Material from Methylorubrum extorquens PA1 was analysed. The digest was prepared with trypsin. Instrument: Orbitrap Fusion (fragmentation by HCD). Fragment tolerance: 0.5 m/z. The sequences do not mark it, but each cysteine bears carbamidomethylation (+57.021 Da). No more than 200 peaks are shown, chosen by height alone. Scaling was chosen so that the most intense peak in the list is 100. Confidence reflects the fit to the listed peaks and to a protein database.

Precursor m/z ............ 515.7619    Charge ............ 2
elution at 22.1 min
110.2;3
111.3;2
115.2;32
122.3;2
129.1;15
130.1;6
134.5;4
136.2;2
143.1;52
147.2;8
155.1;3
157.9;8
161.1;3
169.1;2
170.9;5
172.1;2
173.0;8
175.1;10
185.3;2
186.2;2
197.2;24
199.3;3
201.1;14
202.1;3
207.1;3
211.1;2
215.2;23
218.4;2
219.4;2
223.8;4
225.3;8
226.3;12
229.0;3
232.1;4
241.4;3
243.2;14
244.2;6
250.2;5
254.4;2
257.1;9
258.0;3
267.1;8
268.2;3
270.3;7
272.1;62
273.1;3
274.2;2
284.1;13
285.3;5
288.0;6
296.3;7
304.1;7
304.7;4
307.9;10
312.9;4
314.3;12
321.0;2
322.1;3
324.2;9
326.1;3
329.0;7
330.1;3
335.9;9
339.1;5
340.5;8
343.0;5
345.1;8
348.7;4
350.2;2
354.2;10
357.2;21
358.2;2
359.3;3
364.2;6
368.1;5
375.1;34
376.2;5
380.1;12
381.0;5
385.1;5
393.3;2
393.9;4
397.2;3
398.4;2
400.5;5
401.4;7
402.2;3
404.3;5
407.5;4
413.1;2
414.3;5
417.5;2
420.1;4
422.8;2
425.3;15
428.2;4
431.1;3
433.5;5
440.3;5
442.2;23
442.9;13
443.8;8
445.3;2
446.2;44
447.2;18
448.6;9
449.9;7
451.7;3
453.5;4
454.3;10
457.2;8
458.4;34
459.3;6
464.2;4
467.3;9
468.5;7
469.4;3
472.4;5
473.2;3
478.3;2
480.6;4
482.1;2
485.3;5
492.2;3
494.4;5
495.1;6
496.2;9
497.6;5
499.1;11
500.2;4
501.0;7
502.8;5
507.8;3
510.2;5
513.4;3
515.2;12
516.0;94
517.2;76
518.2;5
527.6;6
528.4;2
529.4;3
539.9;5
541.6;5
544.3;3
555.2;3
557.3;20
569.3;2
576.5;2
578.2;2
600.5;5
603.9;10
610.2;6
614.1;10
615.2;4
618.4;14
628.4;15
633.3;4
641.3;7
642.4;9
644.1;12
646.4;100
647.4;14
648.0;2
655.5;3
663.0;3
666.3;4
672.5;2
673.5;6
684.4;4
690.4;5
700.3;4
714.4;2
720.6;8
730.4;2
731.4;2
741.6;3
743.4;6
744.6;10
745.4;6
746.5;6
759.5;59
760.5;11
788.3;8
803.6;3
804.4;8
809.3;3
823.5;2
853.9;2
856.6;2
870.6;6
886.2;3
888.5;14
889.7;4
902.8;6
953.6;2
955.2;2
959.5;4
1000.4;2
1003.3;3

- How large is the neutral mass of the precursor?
  Subtract 1.00728 from the m/z and multiply the result by 2: 1029.509 Da.

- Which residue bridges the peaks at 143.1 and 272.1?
  The spacing of 129.0 matches glutamate (E), whose residue mass is 129.0.

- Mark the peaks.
  - 646.4: y6
- 272.1: b3
- 759.5: y7
- 143.1: b2
- 446.2: y4
- 375.1: y3
- 115.2: a2
- 357.2: a4 or y3-H2O
- 447.2: y4 isotope
- 888.5: y8
- 647.4: y6 isotope
- 760.5: y7 isotope
- 175.1: y1
- 496.2: b5-H2O
- 304.1: y2
- 376.2: y3 isotope
- 385.1: b4
- 959.5: y9

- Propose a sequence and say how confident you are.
  AAEIEAAAER - 99%

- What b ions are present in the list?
  b2, b3 and b4.

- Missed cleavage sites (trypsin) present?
  Zero missed sites.

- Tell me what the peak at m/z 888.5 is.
  Ion y8 is the peak at m/z 888.5: the last 8 residues (EIEAAAER), charge 1+.

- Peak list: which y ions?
  y1, y2, y3, y4, y6, y7, y8 and y9.